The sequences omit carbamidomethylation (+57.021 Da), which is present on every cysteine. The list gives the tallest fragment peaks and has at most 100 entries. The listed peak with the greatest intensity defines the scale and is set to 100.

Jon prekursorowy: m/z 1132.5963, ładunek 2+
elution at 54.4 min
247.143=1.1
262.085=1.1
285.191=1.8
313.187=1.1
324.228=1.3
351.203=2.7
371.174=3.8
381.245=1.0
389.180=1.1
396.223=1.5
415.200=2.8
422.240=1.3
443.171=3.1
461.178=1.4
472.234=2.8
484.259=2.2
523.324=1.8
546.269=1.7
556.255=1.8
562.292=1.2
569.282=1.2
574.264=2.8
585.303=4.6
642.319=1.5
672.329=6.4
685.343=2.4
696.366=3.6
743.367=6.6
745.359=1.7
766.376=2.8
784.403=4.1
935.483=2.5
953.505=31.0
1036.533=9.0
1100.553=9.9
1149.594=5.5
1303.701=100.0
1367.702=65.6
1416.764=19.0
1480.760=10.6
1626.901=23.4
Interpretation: AAGITCPILPGIM[+15.9949]PIASYAGFK - almost certain
Elemental formula: C104H166N24O28S2
Theoretical neutral mass: 2263.1745 Da
Share of listed intensity explained: 72%
Backbone bonds with an ion: 11 of 21
From protein: MTHFR SAM-binding regulatory domain-containing protein (PPAR00522_LOCUS14581, A0A7S0YJX9)
Measured neutral mass: 2263.178 Da
Residues the ladder does not order: A1-I4, T5-C6, P7-I8, P10-I12, P14-I15, G20-K22
Peak annotations:
- 351.203: y(3)
- 422.240: y(4)
- 585.303: y(5)
- 672.329: y(6)
- 743.367: y(7)
- 953.505: y(9)
- 1100.553: y(10)
- 1367.702: y(13)
- 313.187: b(4)
- 574.264: b(6)
- 784.403: b(8)
- 1303.701: y(13)-CH4SO
- 396.223: b(5)-H2O
- 556.255: b(6)-H2O
- 285.191: a(4)
- 546.269: a(6)
- 262.085: int(TC)
- 324.228: int(PIL)
- 371.174: int(CPI)
- 415.200: int(PGIM[+15.9949])
- 484.259: int(CPIL)

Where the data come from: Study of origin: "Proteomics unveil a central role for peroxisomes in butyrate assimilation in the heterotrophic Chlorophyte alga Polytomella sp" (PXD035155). The sample is from Polytomella sp. SAG 198.80. Conditions of this sample: strain: SAG 198.80; material: cells; medium: HAP medium with acetate (1 gC/L); time: exponential growth phase. The protein sample was treated with trypsin for digestion. Data acquired on Q Exactive HF.